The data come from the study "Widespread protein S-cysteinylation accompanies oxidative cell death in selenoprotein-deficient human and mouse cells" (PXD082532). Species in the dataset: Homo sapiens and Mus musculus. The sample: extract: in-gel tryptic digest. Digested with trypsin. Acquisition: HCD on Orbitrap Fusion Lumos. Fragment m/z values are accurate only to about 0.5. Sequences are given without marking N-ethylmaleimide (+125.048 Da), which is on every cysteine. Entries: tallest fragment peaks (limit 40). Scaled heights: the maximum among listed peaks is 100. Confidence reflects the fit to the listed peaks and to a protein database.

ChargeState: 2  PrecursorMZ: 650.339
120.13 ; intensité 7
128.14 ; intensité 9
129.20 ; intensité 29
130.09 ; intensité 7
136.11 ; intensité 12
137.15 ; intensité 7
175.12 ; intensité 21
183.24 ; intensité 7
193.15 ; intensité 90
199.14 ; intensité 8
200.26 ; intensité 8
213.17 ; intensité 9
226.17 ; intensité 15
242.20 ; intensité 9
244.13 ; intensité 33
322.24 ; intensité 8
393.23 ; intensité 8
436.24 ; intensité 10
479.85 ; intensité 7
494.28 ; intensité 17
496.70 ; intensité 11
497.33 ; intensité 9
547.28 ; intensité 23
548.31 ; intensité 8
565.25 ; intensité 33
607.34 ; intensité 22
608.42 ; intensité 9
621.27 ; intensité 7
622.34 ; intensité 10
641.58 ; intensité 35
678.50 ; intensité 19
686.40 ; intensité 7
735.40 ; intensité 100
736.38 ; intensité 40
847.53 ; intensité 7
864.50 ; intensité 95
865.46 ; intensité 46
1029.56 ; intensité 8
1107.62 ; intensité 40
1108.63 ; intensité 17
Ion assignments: Imm-F (120.13); y1 (175.12); y2 (322.24); y3 (393.23); b4 (436.24); y4 (494.28); y9^2 (496.70); b5-18 (547.28); b5 (565.25); y5 (607.34); y5 13C (608.42); b6 (622.34); prec-18^2 (641.58); y6 (678.50); y7 (735.40); y7 13C (736.38); y8-17 (847.53); y8 (864.50); y8 13C (865.46); b11-18 (1107.62); b11-18 13C (1108.63)
Matches: {"IGDKEGALTAFR plus a sodium ion in place of a proton (+21.982 Da), site not determined": 0.90}